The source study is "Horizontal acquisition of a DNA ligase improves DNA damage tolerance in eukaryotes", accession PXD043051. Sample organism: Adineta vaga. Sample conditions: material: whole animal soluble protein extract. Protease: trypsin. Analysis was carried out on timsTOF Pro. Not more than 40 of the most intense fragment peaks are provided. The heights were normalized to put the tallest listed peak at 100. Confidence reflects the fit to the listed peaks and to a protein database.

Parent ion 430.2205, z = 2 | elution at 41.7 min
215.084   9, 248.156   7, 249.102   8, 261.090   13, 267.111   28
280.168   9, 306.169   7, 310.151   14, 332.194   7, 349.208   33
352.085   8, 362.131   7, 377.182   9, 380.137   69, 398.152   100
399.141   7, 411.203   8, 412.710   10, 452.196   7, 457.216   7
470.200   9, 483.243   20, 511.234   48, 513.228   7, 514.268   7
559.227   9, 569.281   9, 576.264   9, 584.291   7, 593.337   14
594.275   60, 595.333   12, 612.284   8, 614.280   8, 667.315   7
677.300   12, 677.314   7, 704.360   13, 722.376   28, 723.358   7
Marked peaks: 248.156 y2+; 349.208 y3+; 593.337 y5+; 722.376 y6+; 267.111 b2+; 398.152 b3+; 511.234 b4+; 612.284 b5+; 704.360 y6-H2O+; 249.102 b2-H2O+; 380.137 b3-H2O+; 594.275 b5-H2O+; 483.243 a4+; 584.291 a5+; 261.090 internal-EM
Candidates, best first:
- HEMITTK, probability 95%
Mods: none
Formula: C36H62N10O12S
Calculated monoisotopic mass: 858.4269 Da
Precursor mass error: -0.6 ppm
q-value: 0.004